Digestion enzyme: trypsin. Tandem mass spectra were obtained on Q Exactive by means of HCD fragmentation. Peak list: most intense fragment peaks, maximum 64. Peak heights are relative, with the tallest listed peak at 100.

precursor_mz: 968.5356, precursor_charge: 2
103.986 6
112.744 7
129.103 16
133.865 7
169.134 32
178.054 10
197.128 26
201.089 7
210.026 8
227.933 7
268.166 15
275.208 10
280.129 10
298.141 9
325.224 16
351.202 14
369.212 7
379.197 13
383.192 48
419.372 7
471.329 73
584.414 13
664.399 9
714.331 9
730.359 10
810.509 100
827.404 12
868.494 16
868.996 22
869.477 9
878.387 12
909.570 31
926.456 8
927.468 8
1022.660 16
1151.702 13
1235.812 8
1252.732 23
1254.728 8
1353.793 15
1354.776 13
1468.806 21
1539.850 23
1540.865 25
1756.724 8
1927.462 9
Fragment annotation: y1-H2O+ at 129.103, internal PV-CO at 169.134, internal PV at 197.128, b2+ at 201.089, internal APV at 268.166, y2+ at 275.208, b3-H2O+ at 280.129, b3+ at 298.141, internal PVK at 325.224, b4-H2O+ at 379.197, internal PVAD at 383.192, y4+ at 471.329, y5+ at 584.414, internal PEIPVK at 664.399, y7+ at 810.509, y16++ at 868.494, y16++ 13C at 868.996, y8+ at 909.570, y9+ at 1022.660, y10+ at 1151.702, y11+ at 1252.732, y12+ at 1353.793, y13+ at 1468.806, y14+ at 1539.850, y14+ 13C at 1540.865
Peptide matches:
1) EAPVADTTEIVPEIPVKK [confident]
Modified residues: none
Calculated mass: 1935.0565 Da
Error: +0.1 ppm
Intensity explained: 76%
Cleavages seen: 13 of 17
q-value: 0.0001
Residues the ladder does not order: E1-A2, P12-E13, P15-V16